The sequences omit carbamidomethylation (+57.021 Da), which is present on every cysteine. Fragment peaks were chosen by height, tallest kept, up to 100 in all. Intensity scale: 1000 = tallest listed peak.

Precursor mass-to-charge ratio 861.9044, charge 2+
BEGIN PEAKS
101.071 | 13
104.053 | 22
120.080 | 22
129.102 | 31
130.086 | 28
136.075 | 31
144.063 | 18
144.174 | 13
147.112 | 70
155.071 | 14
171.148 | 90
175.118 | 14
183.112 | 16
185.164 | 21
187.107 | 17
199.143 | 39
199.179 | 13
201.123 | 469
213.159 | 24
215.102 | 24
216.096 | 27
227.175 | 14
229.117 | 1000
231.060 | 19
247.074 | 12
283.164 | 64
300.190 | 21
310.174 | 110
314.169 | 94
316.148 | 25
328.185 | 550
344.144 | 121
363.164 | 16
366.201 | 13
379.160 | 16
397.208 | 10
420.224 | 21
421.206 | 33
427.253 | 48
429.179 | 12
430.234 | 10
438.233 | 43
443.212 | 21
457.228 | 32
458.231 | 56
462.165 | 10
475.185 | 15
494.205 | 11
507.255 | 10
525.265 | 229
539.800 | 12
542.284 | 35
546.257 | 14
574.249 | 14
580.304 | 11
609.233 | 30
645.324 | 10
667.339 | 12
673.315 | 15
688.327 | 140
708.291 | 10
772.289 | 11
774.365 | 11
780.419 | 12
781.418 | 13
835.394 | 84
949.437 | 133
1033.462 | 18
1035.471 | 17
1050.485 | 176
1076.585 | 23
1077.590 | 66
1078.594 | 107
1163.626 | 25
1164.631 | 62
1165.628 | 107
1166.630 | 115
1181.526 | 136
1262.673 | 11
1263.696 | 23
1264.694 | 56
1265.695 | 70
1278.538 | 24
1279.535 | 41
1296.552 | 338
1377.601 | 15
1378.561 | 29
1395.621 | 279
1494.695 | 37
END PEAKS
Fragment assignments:
m/z 147.112: y1
m/z 310.174: y2
m/z 438.233: y3
m/z 525.265: y4
m/z 688.327: y5
m/z 835.394: y6
m/z 949.437: y7
m/z 1050.485: y8
m/z 1181.526: y9
m/z 1296.552: y10
m/z 1395.621: y11
m/z 1494.695: y12
m/z 229.117: b2
m/z 328.185: b3
m/z 427.253: b4
m/z 542.284: b5
m/z 673.315: b6
m/z 774.365: b7
m/z 1035.471: b9
m/z 129.102: y1-18
m/z 130.086: y1-17
m/z 420.224: y3-18
m/z 421.206: y3-17
m/z 507.255: y4-18
m/z 1033.462: y8-17
m/z 1278.538: y10-18
m/z 1279.535: y10-17
m/z 1377.601: y11-18
m/z 201.123: a2
m/z 300.190: a3
m/z 645.324: a6
m/z 171.148: int VV-28
m/z 185.164: int LV-28
m/z 187.107: int VD-28
m/z 199.143: int VV
m/z 213.159: int LV
m/z 215.102: int VD
m/z 216.096: int TN
m/z 247.074: int DM
m/z 314.169: int VVD
m/z 363.164: int TNF
m/z 379.160: int YSQ
m/z 462.165: int DMTN
m/z 494.205: int MTNF
m/z 101.071: Q immonium
m/z 104.053: M immonium
m/z 120.080: F immonium
m/z 136.075: Y immonium
Call: DLVVDMTNFYSQYK (99%)
Calculated monoisotopic mass: 1721.7971 Da | Matched intensity: 78% | Cleavages seen: 12 of 13 | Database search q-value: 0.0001 | Source protein: Succinate dehydrogenase [ubiquinone] iron-sulfur subunit, mitochondrial (AXG93_2278s1690, A0A176WFR5) | Location: 161-174 | Taxon: Marchantia polymorpha

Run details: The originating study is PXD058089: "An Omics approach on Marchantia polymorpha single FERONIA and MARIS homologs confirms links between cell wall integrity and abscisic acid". The sample originates from Marchantia polymorpha. The sample: run type: fraction series; material: thallus with rhizoids; pooled conditions: Tak-1, Tak-2, Mpfer-1, Mpmri-1; extract: strong cation exchange fractionation; fraction: SCX fraction 5. Enzyme: trypsin. The measurements used Q Exactive Plus as the mass spectrometer and HCD for fragmentation.